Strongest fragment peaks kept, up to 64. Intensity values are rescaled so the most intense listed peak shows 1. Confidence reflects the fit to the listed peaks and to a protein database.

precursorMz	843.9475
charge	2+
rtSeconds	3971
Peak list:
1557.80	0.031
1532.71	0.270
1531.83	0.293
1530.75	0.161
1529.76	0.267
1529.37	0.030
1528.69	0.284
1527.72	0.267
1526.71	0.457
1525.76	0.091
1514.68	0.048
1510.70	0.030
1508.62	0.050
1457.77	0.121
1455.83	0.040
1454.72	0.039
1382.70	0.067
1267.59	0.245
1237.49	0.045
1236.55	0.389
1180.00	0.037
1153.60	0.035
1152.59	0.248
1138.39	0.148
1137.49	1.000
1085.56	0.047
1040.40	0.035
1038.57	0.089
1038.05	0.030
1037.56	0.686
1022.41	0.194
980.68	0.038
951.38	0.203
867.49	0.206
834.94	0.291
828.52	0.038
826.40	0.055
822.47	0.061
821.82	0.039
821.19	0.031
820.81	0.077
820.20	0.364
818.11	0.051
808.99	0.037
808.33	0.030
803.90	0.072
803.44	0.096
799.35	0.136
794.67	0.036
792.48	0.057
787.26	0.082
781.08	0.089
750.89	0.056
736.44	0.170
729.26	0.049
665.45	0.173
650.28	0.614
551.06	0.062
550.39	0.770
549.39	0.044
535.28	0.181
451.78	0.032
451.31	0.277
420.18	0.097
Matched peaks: 1137.49 is b8, 550.39 is y2, 1037.56 is y7, 650.28 is b3, 1236.55 is b9, 820.20 is b5, 834.94 is precursor-18^2, 451.31 is y1, 1152.59 is y8, 1267.59 is y9, 867.49 is y5, 951.38 is b6, 1022.41 is b7, 535.28 is b2, 665.45 is y3, 736.44 is y4, 1138.39 is b8 isotope, 420.18 is b1, 792.48 is a5, 1237.49 is b9 isotope, 980.68 is y6, 1153.60 is y8 isotope
Interpretation: (+304.21)-DDDGLMADVK(+304.21) [very high, 99%]
PTMs: a TMTpro tag on the N-terminus and a TMTpro tag on K10
Molecular formula: C59[13C]14H121N13[15N]4O25S
Calculated mass: 1685.8791 Da
Mass error: +0.8 ppm
Matched intensity: 62%
Protein match: Putative thioesterase (KY5_7339, A0A291QLE5)
Position in protein: 138-147
Precursor neutral mass: 1685.880 Da
Order taken from the database: none

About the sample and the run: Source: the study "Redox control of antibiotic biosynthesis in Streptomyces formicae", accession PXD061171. Sample origin: Streptomyces formicae. Recorded for this sample: material: whole-cell biomass; medium: SFM agar; time: 5 days growth. Proteins were proteolysed with trypsin. Instrument: Orbitrap Eclipse (fragmentation by CID). Fragments were measured at unit resolution, so match them within 0.5 m/z.